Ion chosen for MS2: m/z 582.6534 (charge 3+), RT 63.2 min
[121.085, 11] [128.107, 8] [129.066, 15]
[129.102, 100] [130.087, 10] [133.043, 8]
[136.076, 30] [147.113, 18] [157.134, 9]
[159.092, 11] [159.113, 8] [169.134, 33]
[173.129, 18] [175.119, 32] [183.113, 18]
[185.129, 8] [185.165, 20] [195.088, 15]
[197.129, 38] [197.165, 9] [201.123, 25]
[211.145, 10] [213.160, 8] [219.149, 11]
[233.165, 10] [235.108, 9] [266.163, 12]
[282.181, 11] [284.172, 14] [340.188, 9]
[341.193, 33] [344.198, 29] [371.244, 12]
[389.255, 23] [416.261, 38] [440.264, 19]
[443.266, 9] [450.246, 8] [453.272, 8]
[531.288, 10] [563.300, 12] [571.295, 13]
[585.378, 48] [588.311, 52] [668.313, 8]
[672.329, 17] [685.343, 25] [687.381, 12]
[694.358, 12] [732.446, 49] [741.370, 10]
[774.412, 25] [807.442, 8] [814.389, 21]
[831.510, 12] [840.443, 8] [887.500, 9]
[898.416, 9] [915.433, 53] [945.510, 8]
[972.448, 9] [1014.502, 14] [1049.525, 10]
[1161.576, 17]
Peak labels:
147.113: y(1) +K
284.172: y(2) +H
341.193: y(3) +G
440.264: y(4) +V
571.295: y(5) +M
685.343: y(6) +N
814.389: y(7) +E
915.433: y(8) +T
1014.502: y(9) +V
1161.576: y(10) +F
389.255: b(3) +KFI
585.378: b(5) +PV
732.446: b(6) +F
831.510: b(7) +V
416.261: b(7)++
129.102: y(1)-H2O
130.087: y(1)-NH3
266.163: y(2)-H2O
668.313: y(6)-NH3
898.416: y(8)-NH3
371.244: b(3)-H2O
344.198: internal PVF
443.266: internal PVFV
What it could be:
#1 KFIPVFVTENMVGHK (99%)
Modifications: none | Molecular formula: C82H128N20O20S | Explained intensity: 49% | Cleavages seen: 11 of 14 | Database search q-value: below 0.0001 | Precursor neutral mass: 1744.938 Da

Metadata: The sample is from Myxococcus xanthus DK 1622. Recorded for this sample: strain: DK1622 derivative. The protease here was trypsin. Instrument = Q Exactive.